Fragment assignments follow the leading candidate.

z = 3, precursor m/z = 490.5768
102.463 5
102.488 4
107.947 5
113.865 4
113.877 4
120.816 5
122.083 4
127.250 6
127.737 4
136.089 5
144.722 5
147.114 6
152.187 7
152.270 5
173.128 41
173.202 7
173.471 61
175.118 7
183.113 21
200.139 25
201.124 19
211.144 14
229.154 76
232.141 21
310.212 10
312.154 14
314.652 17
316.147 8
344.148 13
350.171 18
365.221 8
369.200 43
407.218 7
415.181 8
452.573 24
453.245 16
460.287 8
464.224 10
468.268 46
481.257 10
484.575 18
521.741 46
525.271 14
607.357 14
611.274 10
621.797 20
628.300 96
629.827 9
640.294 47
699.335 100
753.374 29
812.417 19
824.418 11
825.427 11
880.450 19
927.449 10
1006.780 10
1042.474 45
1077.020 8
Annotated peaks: 175.118 y1 +R, 232.141 y2 +G, 369.200 y3 +H, 468.268 y4 +V, 628.300 y5 +C[Carbamidomethyl], 314.652 y5++, 699.335 y6 +A, 350.171 y6++, 812.417 y7 +L, 927.449 y8 +D, 464.224 y8++, 1042.474 y9 +D, 521.741 y9++, 621.797 y11++ +TV, 611.274 y5-NH3, 312.154 b3-NH3, 525.271 b5-H2O, 640.294 b6-H2O, 753.374 b7-H2O, 824.418 b8-H2O, 200.139 a2, 484.575 precursor-H2O+++, 173.128 int(VT-CO), 183.113 int(VT-H2O), 201.124 int(VT), 344.148 int(DDL), 415.181 int(DDLA), 825.427 b8-H2O isotope
Best hit: QVTVDDLAC[Carbamidomethyl]VHGR
Assignment confidence: 99%
Modifications: carbamidomethylation on C9 | Formula: C60H100N20O21S | Precursor mass error: -0.5 ppm | Matched intensity: 67% | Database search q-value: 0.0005 | Source protein: GTP cyclohydrolase II (urg1, B6K7J7) | Position in protein: 430-442

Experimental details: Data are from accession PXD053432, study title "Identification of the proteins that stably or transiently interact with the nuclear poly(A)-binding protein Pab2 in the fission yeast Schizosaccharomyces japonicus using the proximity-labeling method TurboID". The sample was prepared from Schizosaccharomyces japonicus. Recorded for this sample: material: vegetative cells; genotype: parental strain (untagged); treatment: no bait (parental control); extract: streptavidin enrichment of biotinylated proteins. Cleaved with trypsin. MS/MS on Orbitrap Fusion, fragmentation by HCD.